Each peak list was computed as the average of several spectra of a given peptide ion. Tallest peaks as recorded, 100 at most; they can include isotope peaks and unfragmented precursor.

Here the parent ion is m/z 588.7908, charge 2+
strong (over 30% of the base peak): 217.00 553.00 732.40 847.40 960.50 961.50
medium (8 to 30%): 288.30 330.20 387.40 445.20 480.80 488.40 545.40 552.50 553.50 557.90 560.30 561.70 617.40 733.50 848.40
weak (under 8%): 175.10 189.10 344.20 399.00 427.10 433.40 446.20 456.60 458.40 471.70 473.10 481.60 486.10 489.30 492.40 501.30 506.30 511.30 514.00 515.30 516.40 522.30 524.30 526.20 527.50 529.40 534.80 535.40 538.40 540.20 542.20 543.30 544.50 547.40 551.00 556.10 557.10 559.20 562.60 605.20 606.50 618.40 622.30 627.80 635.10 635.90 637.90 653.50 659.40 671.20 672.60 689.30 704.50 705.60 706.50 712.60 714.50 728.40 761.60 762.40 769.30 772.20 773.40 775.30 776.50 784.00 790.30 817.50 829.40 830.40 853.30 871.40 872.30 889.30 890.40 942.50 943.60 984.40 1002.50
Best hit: SELDDETVLR (99%)
PTMs: none
Elemental formula: C48H81N13O21
Calculated monoisotopic mass: 1175.5670 Da
Bond coverage: 9 of 9
Protein match: Isoleucine--tRNA ligase, cytoplasmic (irs1, O13651)
Position in protein: 806-815
Organism: Schizosaccharomyces pombe
Order taken from the database: none
Peak identities: y(1) = 175.10, y(2) = 288.30, y(3) = 387.40, y(4) = 488.40, y(5) = 617.40, y(6) = 732.40, y(7) = 847.40, y(8) = 960.50, y(8)²⁺ = 480.80, y(9)²⁺ = 545.40, b(2) = 217.00, b(3) = 330.20, b(4) = 445.20, b(5) = 560.30, b(6) = 689.30, b(7) = 790.30, b(9) = 1002.50, y(7)-H2O = 829.40, y(8)-H2O = 942.50, b(5)-H2O = 542.20, b(8)-H2O = 871.40, a(2) = 189.10, b(4) M+1 = 446.20, y(4) M+1 = 489.30, y(5) M+1 = 618.40, y(6) M+1 = 733.50, y(7) M+1 = 848.40, b(8)-H2O M+1 = 872.30, y(8) M+1 = 961.50

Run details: The origin of the sample is Schizosaccharomyces pombe. Fragment ions were generated by CID. Fragment tolerance: 0.5 m/z.